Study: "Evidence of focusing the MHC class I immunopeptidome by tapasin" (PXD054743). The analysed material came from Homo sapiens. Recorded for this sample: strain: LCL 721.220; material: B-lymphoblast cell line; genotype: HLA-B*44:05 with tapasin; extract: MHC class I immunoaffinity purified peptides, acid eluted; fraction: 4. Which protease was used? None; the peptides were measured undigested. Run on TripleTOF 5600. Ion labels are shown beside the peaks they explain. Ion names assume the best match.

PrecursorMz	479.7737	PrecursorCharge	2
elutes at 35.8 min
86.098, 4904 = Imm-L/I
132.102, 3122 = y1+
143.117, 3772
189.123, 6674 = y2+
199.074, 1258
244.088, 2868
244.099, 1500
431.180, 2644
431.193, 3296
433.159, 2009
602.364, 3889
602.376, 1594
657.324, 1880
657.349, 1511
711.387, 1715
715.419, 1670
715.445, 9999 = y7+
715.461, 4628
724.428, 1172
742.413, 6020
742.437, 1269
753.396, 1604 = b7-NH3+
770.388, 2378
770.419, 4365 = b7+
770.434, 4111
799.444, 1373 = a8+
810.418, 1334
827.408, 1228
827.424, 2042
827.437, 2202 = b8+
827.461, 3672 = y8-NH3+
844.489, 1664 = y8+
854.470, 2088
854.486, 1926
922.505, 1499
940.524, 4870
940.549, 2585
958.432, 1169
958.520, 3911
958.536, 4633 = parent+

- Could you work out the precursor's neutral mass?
  Neutral mass: 957.533 Da; formula: (m/z − 1.00728) × 2.

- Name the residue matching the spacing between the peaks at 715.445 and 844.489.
  Gap 129.044: glutamate (E), residue mass 129.043.

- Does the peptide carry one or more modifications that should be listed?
  None to report.

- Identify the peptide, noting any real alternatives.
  {"NERISGLGL": "90%", "NEIRSGLGL": "5%"}